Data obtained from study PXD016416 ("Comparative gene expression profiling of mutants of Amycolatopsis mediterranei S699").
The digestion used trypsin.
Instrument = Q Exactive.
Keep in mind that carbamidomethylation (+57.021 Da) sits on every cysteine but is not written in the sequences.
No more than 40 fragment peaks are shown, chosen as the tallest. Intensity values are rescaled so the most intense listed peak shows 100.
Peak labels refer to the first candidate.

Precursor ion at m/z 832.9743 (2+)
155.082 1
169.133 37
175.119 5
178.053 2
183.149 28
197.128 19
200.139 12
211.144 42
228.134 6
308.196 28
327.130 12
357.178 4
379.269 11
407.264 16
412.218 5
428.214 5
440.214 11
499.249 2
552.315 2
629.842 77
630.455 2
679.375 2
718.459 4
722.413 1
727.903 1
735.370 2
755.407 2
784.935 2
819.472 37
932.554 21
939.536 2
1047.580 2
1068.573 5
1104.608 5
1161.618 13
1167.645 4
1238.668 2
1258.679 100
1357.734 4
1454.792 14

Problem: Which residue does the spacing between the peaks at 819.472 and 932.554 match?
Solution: Gap of 113.082 observed, consistent with residue mass 113.084 for leucine or isoleucine (L/I).

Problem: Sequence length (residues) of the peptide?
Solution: Residue count: 16.

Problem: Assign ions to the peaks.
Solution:
175.119 y1
552.315 y4
722.413 y6
819.472 y7
932.554 y8
1047.580 y9
1104.608 y10
1161.618 y11
1258.679 y12
629.842 y12^2+
1357.734 y13
679.375 y13^2+
1454.792 y14
727.903 y14^2+
211.144 b2
308.196 b3
407.264 b4
183.149 a2
379.269 a4
155.082 int PG
169.133 int PV-28
197.128 int PV
327.130 int PGGD
440.214 int PGGDL

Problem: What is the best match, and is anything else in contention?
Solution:
* PLPVPGGDLPGLYTLR, secure